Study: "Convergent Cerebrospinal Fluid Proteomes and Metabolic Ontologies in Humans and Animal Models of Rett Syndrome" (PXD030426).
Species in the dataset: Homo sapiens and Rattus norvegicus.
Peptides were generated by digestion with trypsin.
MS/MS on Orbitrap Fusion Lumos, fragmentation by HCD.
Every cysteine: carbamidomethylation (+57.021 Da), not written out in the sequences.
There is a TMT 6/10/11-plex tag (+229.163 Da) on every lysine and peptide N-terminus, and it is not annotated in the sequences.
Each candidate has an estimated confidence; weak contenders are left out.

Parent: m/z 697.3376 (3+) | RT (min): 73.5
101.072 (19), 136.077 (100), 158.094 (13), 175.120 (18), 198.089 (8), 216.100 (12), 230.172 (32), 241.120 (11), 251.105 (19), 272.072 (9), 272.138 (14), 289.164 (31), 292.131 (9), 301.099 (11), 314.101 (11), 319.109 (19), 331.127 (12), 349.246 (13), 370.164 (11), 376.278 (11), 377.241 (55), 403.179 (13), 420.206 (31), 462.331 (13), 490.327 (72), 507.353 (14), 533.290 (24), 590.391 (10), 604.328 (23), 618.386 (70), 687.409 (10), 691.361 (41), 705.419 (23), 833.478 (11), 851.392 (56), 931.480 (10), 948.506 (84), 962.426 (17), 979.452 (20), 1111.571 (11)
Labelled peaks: {"y1 +R": 175.120, "y3 +GG": 289.164, "y4 +M": 420.206, "y5 +L": 533.290, "y6 +A": 604.328, "y7 +S": 691.361, "y8 +C": 851.392, "y9 +Q": 979.452, "b1 +F": 377.241, "b2 +I": 490.327, "b3 +Q": 618.386, "b4 +S": 705.419, "b5 +Q": 833.478, "b6 +D": 948.506, "b7 +Y": 1111.571, "y1-NH3": 158.094, "y3-NH3": 272.138, "y4-NH3": 403.179, "y9-NH3": 962.426, "b4-H2O": 687.409, "b6-NH3": 931.480, "a1": 349.246, "a2": 462.331, "a3": 590.391, "internal QS-H2O": 198.089, "internal QS": 216.100, "internal YQ": 292.131, "internal CSA-H2O": 301.099, "internal CSA": 319.109, "internal SQD": 331.127, "imm(Q)": 101.072, "imm(Y)": 136.077, "intact tag": 230.172}
Proposed sequence: FIQSQDYQCSALMGGR
Confidence in the match: near certain, 99%
Modifications: only the fixed ones
Formula: C86[13C]4H141N24[15N]O28S2
Calculated mass: 2088.9924 Da
Bond coverage: 14 of 15
Protein match: Macrophage colony-stimulating factor 1 receptor (CSF1R, P07333)
Position in protein: 169-184
Species: Homo sapiens